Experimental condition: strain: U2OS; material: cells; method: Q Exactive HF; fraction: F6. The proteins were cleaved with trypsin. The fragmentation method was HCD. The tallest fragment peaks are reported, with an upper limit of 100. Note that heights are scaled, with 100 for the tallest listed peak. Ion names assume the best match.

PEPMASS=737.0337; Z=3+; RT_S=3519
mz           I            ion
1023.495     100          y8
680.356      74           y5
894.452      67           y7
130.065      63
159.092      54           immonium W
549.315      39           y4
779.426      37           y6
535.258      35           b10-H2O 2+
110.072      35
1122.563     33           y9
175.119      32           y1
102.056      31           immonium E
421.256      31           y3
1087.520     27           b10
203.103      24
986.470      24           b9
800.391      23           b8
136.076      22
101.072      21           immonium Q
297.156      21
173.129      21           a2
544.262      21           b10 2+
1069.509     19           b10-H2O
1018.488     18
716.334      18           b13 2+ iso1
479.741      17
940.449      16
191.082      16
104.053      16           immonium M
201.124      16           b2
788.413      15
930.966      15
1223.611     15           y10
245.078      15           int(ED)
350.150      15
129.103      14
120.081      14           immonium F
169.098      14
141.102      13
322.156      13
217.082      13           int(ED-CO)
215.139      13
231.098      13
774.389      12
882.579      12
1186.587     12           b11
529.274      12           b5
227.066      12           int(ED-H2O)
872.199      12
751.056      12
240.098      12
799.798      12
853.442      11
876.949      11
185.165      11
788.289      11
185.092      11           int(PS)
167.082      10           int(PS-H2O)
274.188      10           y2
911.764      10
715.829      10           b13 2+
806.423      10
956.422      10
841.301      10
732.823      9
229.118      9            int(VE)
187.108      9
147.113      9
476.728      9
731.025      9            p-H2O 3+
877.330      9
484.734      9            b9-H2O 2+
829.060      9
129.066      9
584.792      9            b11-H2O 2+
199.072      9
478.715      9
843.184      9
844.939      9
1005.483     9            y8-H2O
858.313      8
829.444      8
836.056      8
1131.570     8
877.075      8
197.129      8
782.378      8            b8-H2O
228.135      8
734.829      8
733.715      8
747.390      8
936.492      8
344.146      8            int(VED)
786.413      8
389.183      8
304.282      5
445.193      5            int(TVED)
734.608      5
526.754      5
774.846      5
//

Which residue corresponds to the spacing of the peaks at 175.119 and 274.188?
Delta = 99.069; match: valine (V) (residue mass 99.068).

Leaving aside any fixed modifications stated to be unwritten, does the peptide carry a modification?
None.

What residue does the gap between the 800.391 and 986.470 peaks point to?
It works out to 186.079, which fits tryptophan (W) (residue mass 186.079).

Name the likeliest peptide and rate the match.
LSGRDPSSWTVEDVMQFVR [high, 99%]

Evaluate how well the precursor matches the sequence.
Calc. m/z 737.0284, error +7.2 ppm.

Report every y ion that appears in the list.
y1, y2, y3, y4, y5, y6, y7, y8, y9 and y10.

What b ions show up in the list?
b2, b5, b8, b9, b10, b11 and b13.